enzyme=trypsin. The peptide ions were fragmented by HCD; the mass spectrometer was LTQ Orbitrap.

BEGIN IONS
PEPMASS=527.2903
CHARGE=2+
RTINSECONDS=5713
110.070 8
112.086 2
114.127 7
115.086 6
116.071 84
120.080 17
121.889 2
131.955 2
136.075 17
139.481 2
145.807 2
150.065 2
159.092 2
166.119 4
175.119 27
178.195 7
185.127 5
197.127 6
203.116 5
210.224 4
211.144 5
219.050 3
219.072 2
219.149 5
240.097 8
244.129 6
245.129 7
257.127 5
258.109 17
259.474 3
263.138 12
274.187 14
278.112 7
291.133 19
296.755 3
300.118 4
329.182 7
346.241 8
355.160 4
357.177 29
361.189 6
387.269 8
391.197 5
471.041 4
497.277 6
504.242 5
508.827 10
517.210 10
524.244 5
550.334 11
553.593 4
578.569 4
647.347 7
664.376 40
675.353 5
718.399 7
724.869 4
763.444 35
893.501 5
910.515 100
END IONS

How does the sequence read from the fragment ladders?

The precursor sits at m/z 527.2903 with charge 2+, so the neutral mass is 1052.566 Da.

y-ion ladder, read starting at the C-terminus, from H2O plus a proton (19.018):
y1 175.119: +156.101 = R
y2 274.187: +99.068 = V
y3 387.269: +113.082 = L/I
y4 550.334: +163.065 = Y
y5 664.376: +114.042 = N
y6 763.444: +99.068 = V
y7 910.515: +147.071 = F
Last y ion to whole peptide (MH+): 143.06 = D with the terminal +28.03

b series, N-terminal end first, starting from the mass of a proton (1.007):
b 291.133: +290.126 = a gap of unknown composition
b 504.242: +213.109 = maybe G + R, or N + V; order not shown

The peptide comes out as (+28.03)-DFVNYLVR, calculated mass 1052.565 Da. The masses do not tell L from I, so that choice is not read from the ladders.

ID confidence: 0.90
Explained peaks:
910.515	y7
116.071	a1
664.376	y5
763.444	y6
175.119	y1
291.133	b2
136.075	immonium Y
120.080	immonium F
274.187	y2
263.138	a2
550.334	y4
387.269	y3
647.347	y5-NH3
278.112	int(NY)
361.189	int(FVN)
391.197	int(NYL)
504.242	b4
112.086	immonium R-NH3